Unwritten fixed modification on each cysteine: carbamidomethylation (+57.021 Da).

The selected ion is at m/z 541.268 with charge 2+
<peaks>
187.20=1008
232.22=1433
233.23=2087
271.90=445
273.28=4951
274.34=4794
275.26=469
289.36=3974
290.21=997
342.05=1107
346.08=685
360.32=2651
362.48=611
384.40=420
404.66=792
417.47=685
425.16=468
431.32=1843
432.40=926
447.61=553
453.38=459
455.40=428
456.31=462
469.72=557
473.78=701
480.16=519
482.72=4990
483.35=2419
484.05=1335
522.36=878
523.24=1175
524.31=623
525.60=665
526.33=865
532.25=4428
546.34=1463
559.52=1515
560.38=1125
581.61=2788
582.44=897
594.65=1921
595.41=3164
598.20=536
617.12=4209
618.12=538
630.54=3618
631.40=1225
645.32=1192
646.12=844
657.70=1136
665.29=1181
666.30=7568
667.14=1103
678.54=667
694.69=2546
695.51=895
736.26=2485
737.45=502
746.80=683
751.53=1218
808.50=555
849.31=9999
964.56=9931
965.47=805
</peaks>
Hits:
- RLS(+79.97)LDALDV	high, 99%
Mods: phosphorylation on S3
Elemental formula: C43H77N12O18P
Monoisotopic mass: 1080.5216 Da
Share of listed intensity explained: 30%
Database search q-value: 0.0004
Order not fixed by the main ion series: R1-S3, L4-D5
Matched peaks:
233.23: y(2)
346.08: y(3)
482.72: b(8)++
645.32: y(6)
665.29: b(5)
736.26: b(6)
737.45: b(6) M+1
751.53: b(7)-H3PO4
849.31: b(7)
964.56: b(8)
965.47: b(8) M+1

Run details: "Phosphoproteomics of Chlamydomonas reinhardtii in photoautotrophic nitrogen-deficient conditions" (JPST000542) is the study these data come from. Experimental condition: organism: Chlamydomonas reinhardtii; material: cells; genotype: wild type; medium: photoautotrophic, nitrogen-deficient, air with 5% CO2. Peptides were generated by digestion with trypsin. Recorded on LTQ Orbitrap. Fragment m/z values are accurate only to about 0.5.